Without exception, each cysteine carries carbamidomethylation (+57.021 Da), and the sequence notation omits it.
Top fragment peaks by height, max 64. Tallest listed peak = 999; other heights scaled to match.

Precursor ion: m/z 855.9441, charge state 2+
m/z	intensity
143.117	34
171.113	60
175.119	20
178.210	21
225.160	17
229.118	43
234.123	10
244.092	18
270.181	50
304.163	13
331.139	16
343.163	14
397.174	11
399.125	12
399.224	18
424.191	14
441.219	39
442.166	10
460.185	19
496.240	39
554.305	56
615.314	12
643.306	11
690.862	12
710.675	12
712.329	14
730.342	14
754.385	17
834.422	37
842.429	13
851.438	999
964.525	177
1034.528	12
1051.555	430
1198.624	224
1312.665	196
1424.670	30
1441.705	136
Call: GLVENFSIPAELHER (secure, 99%)
Modified residues: none
Calculated mass: 1709.8737 Da
Mass error: -0.0 ppm
Matched intensity: 92%
Backbone bonds with an ion: 12 of 14
Source protein: Uncharacterized protein LOC113495595 isoform X1 (LOC113495595, A0A7E5VPD6)
Residues: 37-51
Protein's organism: Trichoplusia ni
Observed mass: 1709.874 Da
Order not fixed by the main ion series: G1-L2, A10-E11
Interpreted peaks:
143.117	34	a(2)
171.113	60	b(2)
175.119	20	y(1)
178.210	21	unassigned
225.160	17	unassigned
229.118	43	internal-VE
234.123	10	unassigned
244.092	18	internal-EN
270.181	50	b(3)
304.163	13	y(2)
331.139	16	unassigned
343.163	14	internal-VEN
397.174	11	unassigned
399.125	12	unassigned
399.224	18	b(4)
424.191	14	y(3)-NH3
441.219	39	y(3)
442.166	10	unassigned
460.185	19	unassigned
496.240	39	b(5)-NH3
554.305	56	y(4)
615.314	12	unassigned
643.306	11	b(6)-NH3
690.862	12	unassigned
710.675	12	unassigned
712.329	14	unassigned
730.342	14	b(7)-NH3
754.385	17	y(6)
834.422	37	unassigned
842.429	13	unassigned
851.438	999	y(7)
964.525	177	y(8)
1034.528	12	y(9)-NH3
1051.555	430	y(9)
1198.624	224	y(10)
1312.665	196	y(11)
1424.670	30	y(12)-NH3
1441.705	136	y(12)

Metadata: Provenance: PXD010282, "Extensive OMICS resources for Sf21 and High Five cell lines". The study's record names Spodoptera frugiperda and Trichoplusia ni. Recorded for this sample: strain: High Five; material: cells; extract: tryptic peptides, high pH reversed-phase prefractionated; method: MaxQuant Andromeda peak list, HCD FTMS. enzyme=trypsin. Note that fragments of known charge are reported as if singly charged.